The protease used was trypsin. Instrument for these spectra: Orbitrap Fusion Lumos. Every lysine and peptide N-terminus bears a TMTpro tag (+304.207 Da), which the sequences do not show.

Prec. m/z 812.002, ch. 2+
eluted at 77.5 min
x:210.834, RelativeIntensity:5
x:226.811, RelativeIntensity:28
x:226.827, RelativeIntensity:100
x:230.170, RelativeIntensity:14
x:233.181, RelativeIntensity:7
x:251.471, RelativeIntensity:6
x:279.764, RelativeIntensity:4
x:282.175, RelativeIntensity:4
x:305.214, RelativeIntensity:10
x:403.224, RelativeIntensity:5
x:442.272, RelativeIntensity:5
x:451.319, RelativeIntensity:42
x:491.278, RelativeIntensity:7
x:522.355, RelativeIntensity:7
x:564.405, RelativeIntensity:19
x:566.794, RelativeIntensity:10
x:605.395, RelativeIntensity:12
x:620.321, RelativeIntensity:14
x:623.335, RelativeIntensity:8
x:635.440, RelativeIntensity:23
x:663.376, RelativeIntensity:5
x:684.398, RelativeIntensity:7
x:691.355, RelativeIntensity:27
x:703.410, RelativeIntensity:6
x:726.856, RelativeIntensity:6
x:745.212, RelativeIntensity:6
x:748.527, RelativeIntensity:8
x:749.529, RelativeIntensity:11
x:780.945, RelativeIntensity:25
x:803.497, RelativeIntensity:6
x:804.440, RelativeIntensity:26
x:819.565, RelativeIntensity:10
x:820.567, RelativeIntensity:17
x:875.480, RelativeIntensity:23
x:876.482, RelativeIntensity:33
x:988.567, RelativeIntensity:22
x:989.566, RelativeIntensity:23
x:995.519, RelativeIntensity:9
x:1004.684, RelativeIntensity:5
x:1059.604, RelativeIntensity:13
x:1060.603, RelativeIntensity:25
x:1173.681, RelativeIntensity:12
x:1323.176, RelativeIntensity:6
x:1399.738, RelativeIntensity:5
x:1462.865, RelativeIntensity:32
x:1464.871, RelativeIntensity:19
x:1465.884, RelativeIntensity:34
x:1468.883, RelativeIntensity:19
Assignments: y1 at 451.319 | y2 at 564.405 | y3 at 635.440 | y4 at 748.527 | y5 at 819.565 | b2 at 491.278 | b3 at 620.321 | b4 at 691.355 | b5 at 804.440 | b6 at 875.480 | b7 at 988.567 | b8 at 1059.604 | prec-NH3(2+) at 803.497 | tag ion at 305.214 | b7 13C at 989.566
Sequence: GEEAIALALK (prob. 0.99)
Bond coverage: 8 of 9 | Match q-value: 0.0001 | Stretches of unproven order: G1-E2